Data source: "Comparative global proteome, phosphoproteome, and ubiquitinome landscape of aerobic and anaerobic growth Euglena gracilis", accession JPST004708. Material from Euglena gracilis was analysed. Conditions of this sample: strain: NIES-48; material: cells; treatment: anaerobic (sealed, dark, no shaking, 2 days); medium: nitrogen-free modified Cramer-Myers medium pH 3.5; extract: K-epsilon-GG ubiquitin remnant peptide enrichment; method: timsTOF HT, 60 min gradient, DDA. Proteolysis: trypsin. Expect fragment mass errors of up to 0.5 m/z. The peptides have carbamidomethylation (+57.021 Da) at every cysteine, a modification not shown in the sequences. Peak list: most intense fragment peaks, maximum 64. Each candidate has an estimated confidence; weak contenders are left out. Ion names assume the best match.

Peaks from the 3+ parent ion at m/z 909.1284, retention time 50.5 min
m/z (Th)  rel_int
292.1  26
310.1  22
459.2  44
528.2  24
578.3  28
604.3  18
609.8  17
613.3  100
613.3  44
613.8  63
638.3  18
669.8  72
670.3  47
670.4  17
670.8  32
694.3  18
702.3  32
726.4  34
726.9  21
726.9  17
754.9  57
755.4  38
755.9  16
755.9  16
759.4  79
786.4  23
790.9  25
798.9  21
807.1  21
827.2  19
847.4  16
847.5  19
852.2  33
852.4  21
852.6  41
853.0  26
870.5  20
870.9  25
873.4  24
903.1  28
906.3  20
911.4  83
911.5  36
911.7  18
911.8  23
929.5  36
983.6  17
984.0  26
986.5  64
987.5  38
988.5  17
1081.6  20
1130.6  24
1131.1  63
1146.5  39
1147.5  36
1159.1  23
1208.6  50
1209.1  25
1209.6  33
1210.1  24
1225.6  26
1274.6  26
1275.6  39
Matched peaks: y_2 +QY 310.1, y_6 702.3, y_7 +G 759.4, y_9 +GL 929.5, y_10 +G 986.5, y_11 +C 1146.5, y_13 +GA 1274.6, y_13^2 638.3, y_14^2 +L 694.3, y_16^2 +AI 786.4, b_4 459.2, b_9^2 528.2, b_10^2 +V 578.3, b_11 +A 1225.6, b_11^2 613.3, b_12^2 +I 669.8, b_13^2 +L 726.4, b_14^2 +G 754.9, b_15^2 +A 790.9, b_16^2 +C 870.9, b_19^2 +GGL 984.0, b_22^2 +GHV 1131.1, b_23^2 +G 1159.1, b_24^2 +V 1208.6, y_2-H2O 292.1, y_9-H2O 911.4, b_8-NH3 852.4, precursor-H2O^3 903.1, y_10 iso1 987.5, y_11 iso1 1147.5
Leading candidate: ETEVKPGQWVAILGACGGLGHVGVQY
Probability correct: 99%
Competing matches: nothing close
Modifications: only the fixed ones; Calculated monoisotopic mass: 2724.3694 Da; Intensity explained: 57%; Backbone bonds with an ion: 15 of 25; Precursor neutral mass: 2724.363 Da; Termini: one end was not made by the enzyme